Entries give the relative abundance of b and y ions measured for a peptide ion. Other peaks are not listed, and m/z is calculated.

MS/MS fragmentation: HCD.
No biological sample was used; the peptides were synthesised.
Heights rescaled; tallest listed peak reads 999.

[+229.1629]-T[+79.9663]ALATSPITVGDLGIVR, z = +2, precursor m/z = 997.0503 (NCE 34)
x=1719.913 y=90 b15
x=1582.916 y=210 y16
x=1511.879 y=170 y15
x=1398.795 y=280 y14
x=1327.758 y=270 y13
x=1226.710 y=260 y12
x=1139.678 y=410 y11
x=1064.559 y=60 b8
x=929.541 y=90 y9
x=854.422 y=50 b6
x=828.494 y=70 y8
x=756.443 y=180 y15²⁺
x=729.425 y=140 y7
x=672.404 y=50 y6
x=666.343 y=180 b4
x=595.305 y=230 b3
x=557.377 y=999 y5
x=482.221 y=80 b2
x=411.184 y=420 b1
x=175.119 y=310 y1

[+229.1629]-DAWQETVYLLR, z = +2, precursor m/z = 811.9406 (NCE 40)
x=1448.762 y=30 b10
x=1278.684 y=240 y10
x=1222.594 y=80 b8
x=1207.647 y=100 y9
x=1059.531 y=170 b7
x=1021.568 y=140 y8
x=960.462 y=340 b6
x=893.509 y=90 y7
x=859.415 y=330 b5
x=764.466 y=210 y6
x=730.372 y=370 b4
x=663.419 y=90 y5
x=602.314 y=400 b3
x=564.350 y=140 y4
x=416.234 y=579 b2
x=401.287 y=90 y3
x=345.197 y=999 b1
x=288.203 y=140 y2
x=175.119 y=949 y1

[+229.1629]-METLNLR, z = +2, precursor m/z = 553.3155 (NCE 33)
x=931.512 y=330 b6
x=818.428 y=999 b5
x=745.420 y=340 y6
x=704.385 y=619 b4
x=616.378 y=350 y5
x=591.301 y=549 b3
x=490.253 y=350 b2
x=361.211 y=260 b1
x=288.203 y=150 y2
x=175.119 y=849 y1

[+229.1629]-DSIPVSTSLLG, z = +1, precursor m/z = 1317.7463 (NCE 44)
x=828.466 y=10 b6
x=741.434 y=30 b5
x=642.366 y=60 b4
x=545.313 y=270 b3
x=432.229 y=999 b2
x=345.197 y=689 b1

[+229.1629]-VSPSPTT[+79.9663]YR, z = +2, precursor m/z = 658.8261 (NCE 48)
x=798.456 y=20 b6
x=600.355 y=639 b4
x=513.323 y=40 b3
x=416.271 y=899 b2
x=338.182 y=500 y2
x=329.239 y=839 b1
x=175.119 y=999 y1

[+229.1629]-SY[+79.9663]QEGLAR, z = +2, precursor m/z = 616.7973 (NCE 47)
x=987.439 y=20 b6
x=916.392 y=40 y7
x=874.355 y=270 b5
x=817.333 y=160 b4
x=688.290 y=210 b3
x=673.363 y=40 y6
x=560.232 y=210 b2
x=545.304 y=80 y5
x=416.262 y=400 y4
x=359.240 y=50 y3
x=317.202 y=210 b1
x=246.156 y=180 y2
x=175.119 y=999 y1

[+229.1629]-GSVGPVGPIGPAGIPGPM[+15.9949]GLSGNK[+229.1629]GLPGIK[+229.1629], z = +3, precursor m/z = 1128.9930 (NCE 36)
x=1997.162 y=55 y16
x=1598.999 y=55 y12
x=1542.884 y=37 b16
x=1541.978 y=37 y11
x=1428.894 y=130 y10
x=1388.810 y=629 b14
x=1371.772 y=37 b26²⁺
x=1341.862 y=92 y9
x=1330.272 y=19 y24²⁺
x=1315.230 y=19 b25²⁺
x=1301.761 y=37 y23²⁺
x=1284.840 y=37 y8
x=1275.726 y=537 b13
x=1218.704 y=166 b12
x=1196.693 y=74 y21²⁺
x=1170.797 y=92 y7
x=1168.182 y=37 y20²⁺
x=1119.656 y=37 y19²⁺
x=1055.627 y=37 y17²⁺
x=1050.615 y=611 b10
x=999.085 y=980 y16²⁺
x=993.593 y=740 b9
x=950.558 y=74 y15²⁺
x=922.047 y=111 y14²⁺
x=880.509 y=74 b8
x=813.540 y=185 y6
x=800.003 y=130 y12²⁺
x=783.456 y=796 b7
x=771.493 y=55 y11²⁺
x=756.518 y=92 y5
x=726.435 y=759 b6
x=714.951 y=148 y10²⁺
x=671.435 y=111 y9²⁺
x=643.434 y=999 y4
x=642.924 y=37 y8²⁺
x=627.366 y=74 b5
x=585.902 y=55 y7²⁺
x=546.381 y=37 y3
x=530.314 y=351 b4
x=489.360 y=55 y2
x=473.292 y=296 b3
x=376.276 y=389 y1
x=374.224 y=204 b2
x=287.192 y=55 b1

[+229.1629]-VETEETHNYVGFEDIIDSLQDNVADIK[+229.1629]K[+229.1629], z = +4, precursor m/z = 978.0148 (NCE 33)
x=1488.879 y=10 y9
x=1370.744 y=60 y20²⁺
x=1360.820 y=20 y8
x=1332.627 y=30 b9
x=1289.212 y=130 y19²⁺
x=1245.793 y=30 y7
x=1239.678 y=390 y18²⁺
x=1211.167 y=100 y17²⁺
x=1169.564 y=20 b8
x=1154.545 y=20 b18²⁺
x=1137.633 y=160 y16²⁺
x=1131.750 y=20 y6
x=1111.029 y=50 b17²⁺
x=1073.112 y=190 y15²⁺
x=1055.521 y=70 b7
x=1053.515 y=70 b16²⁺
x=1032.682 y=80 y5
x=1031.548 y=30 y23³⁺
x=1015.599 y=140 y14²⁺
x=996.973 y=190 b15²⁺
x=961.645 y=50 y4
x=959.057 y=390 y13²⁺
x=940.431 y=350 b14²⁺
x=918.462 y=170 b6
x=902.514 y=320 y12²⁺
x=882.918 y=170 b13²⁺
x=846.618 y=90 y3
x=845.001 y=330 y11²⁺
x=818.396 y=140 b12²⁺
x=817.414 y=110 b5
x=801.485 y=90 y10²⁺
x=744.862 y=180 b11²⁺
x=733.534 y=70 y2
x=716.351 y=529 b10²⁺
x=688.371 y=50 b4
x=680.914 y=80 y8²⁺
x=666.817 y=919 b9²⁺
x=623.400 y=200 y7²⁺
x=585.285 y=999 b8²⁺
x=566.379 y=20 y6²⁺
x=528.264 y=290 b7²⁺
x=516.845 y=30 y5²⁺
x=481.326 y=30 y4²⁺
x=458.281 y=30 b2
x=423.812 y=220 y3²⁺
x=376.276 y=90 y1
x=367.270 y=10 y2²⁺
x=329.239 y=20 b1

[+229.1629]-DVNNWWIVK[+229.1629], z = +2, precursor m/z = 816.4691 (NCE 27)
x=1287.741 y=110 y8
x=1256.662 y=480 b8
x=1188.673 y=200 y7
x=1157.594 y=460 b7
x=1074.630 y=150 y6
x=1044.510 y=390 b6
x=960.587 y=290 y5
x=858.431 y=420 b5
x=774.508 y=519 y4
x=672.351 y=320 b4
x=588.428 y=380 y3
x=558.308 y=190 b3
x=475.344 y=609 y2
x=444.266 y=220 b2
x=376.276 y=999 y1
x=345.197 y=280 b1

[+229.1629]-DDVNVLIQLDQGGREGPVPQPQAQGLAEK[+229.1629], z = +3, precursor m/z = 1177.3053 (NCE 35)
x=1648.922 y=62 y14
x=1535.846 y=125 y27²⁺
x=1486.312 y=62 y26²⁺
x=1395.779 y=437 y11
x=1379.756 y=250 y24²⁺
x=1354.742 y=437 b10
x=1328.698 y=62 b23²⁺
x=1323.214 y=250 y23²⁺
x=1293.180 y=125 b22²⁺
x=1266.672 y=250 y22²⁺
x=1239.715 y=125 b9
x=1202.643 y=187 y21²⁺
x=1180.624 y=250 b20²⁺
x=1170.668 y=624 y9
x=1146.101 y=187 y20²⁺
x=1126.631 y=250 b8
x=1088.587 y=937 y19²⁺
x=1068.068 y=312 b18²⁺
x=1024.558 y=125 y18²⁺
x=1018.534 y=62 b17²⁺
x=998.572 y=562 b7
x=970.008 y=62 b16²⁺
x=945.557 y=250 y7
x=941.497 y=125 b15²⁺
x=885.488 y=937 b6
x=874.520 y=187 y6
x=772.404 y=812 b5
x=746.461 y=375 y5
x=698.393 y=62 y11²⁺
x=689.440 y=125 y4
x=673.335 y=687 b4
x=585.838 y=187 y9²⁺
x=576.355 y=312 y3
x=559.292 y=312 b3
x=505.318 y=312 y2
x=460.224 y=999 b2
x=376.276 y=624 y1
x=345.197 y=312 b1

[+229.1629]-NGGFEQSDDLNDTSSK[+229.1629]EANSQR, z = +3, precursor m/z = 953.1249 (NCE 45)
x=1451.729 y=40 y11
x=1336.702 y=140 y10
x=1235.654 y=110 y9
x=1179.512 y=689 b9
x=1148.622 y=100 y8
x=1064.485 y=280 b8
x=1062.504 y=90 y17²⁺
x=949.458 y=80 b7
x=862.426 y=400 b6
x=839.932 y=50 y13²⁺
x=734.367 y=849 b5
x=704.332 y=230 y6
x=668.855 y=250 y10²⁺
x=618.331 y=70 y9²⁺
x=605.324 y=899 b4
x=575.290 y=629 y5
x=504.252 y=150 y4
x=458.256 y=999 b3
x=401.235 y=390 b2
x=390.210 y=200 y3
x=344.213 y=669 b1
x=303.178 y=140 y2
x=175.119 y=659 y1

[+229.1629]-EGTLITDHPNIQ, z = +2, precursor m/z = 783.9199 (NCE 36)
x=1096.584 y=170 b8
x=959.525 y=999 b7
x=844.498 y=120 b6
x=743.450 y=280 b5
x=710.885 y=110 b11²⁺
x=654.343 y=260 b10²⁺
x=630.366 y=380 b4
x=597.322 y=50 b9²⁺
x=548.795 y=180 b8²⁺
x=517.282 y=170 b3
x=471.256 y=270 y4
x=416.234 y=60 b2
x=359.213 y=100 b1
x=260.160 y=160 y2
x=147.076 y=250 y1

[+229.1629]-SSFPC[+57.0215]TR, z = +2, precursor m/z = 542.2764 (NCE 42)
x=808.386 y=90 b5
x=767.350 y=120 y6
x=680.318 y=80 y5
x=551.303 y=999 b3
x=533.250 y=240 y4
x=404.234 y=380 b2
x=317.202 y=130 b1
x=276.167 y=100 y2
x=175.119 y=719 y1